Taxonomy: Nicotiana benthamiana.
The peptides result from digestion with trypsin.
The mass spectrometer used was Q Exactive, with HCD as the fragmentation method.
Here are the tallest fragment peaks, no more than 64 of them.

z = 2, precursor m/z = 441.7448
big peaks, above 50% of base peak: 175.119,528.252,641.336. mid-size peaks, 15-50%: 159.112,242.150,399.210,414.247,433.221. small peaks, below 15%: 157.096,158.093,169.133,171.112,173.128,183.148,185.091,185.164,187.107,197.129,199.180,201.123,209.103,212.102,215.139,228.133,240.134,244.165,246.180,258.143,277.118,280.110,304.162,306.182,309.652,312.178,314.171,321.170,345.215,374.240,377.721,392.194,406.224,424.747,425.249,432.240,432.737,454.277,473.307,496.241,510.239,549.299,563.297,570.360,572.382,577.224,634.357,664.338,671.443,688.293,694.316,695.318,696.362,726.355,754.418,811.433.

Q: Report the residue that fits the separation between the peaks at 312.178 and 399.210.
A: The gap equals 87.032 and corresponds to serine (S), which has a residue mass of 87.032.

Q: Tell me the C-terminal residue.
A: Arginine, written R.

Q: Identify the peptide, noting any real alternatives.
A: AGILESHR [99%]

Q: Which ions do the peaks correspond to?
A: 175.119 = y1, 312.178 = y2, 399.210 = y3, 528.252 = y4, 641.336 = y5, 321.170 = y5++, 754.418 = y6, 811.433 = y7, 406.224 = y7++, 242.150 = b3, 158.093 = y1-NH3, 510.239 = y4-H2O, 432.737 = precursor-H2O++, 171.112 = GI internal

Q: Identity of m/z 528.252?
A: mz=528.252; ion=y4; description=the last 4 residues (ESHR), charge 1+

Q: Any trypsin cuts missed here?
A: No missed sites.

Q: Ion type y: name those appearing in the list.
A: y1, y2, y3, y4, y5, y6 and y7.